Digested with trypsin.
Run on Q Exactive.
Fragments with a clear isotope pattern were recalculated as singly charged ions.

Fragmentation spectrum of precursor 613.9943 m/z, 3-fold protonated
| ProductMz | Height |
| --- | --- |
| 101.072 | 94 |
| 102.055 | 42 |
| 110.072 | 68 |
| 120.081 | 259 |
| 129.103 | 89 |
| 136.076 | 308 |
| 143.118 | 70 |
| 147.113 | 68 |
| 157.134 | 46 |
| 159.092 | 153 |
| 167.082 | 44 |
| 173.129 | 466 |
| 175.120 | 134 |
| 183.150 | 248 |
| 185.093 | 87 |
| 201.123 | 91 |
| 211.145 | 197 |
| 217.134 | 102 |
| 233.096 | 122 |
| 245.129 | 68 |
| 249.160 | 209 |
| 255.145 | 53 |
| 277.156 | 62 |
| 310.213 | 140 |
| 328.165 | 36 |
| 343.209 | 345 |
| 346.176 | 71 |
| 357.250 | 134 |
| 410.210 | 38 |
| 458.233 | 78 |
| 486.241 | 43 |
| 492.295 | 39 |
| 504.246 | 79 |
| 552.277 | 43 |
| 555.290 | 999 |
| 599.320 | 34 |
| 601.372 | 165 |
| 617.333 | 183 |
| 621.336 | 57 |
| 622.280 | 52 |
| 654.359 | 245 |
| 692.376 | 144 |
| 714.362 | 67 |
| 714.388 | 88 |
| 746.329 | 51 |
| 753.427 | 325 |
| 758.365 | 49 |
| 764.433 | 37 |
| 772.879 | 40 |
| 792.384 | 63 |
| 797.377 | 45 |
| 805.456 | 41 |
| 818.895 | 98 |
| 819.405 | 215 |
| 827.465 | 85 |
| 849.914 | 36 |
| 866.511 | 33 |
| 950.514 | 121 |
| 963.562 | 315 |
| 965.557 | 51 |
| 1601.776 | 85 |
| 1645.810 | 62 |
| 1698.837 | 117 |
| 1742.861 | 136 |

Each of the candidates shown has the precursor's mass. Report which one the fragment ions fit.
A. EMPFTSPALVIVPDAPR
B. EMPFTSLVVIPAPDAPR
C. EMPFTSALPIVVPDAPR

Answer: C

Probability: 0.99
Fragment assignments: {"y1 +R": 175.12, "y3 +AP": 343.21, "y4 +D": 458.23, "y5 +P": 555.29, "y6 +V": 654.36, "y7 +V": 753.43, "y8 +I": 866.51, "y9 +P": 963.56, "y2-NH3": 255.15, "a1": 102.06, "a2": 233.10, "PIV internal": 310.21, "PFT-H2O internal": 328.17, "PFT internal": 346.18, "PFTSA internal": 504.25, "PFTSAL internal": 617.33, "immonium F": 120.08}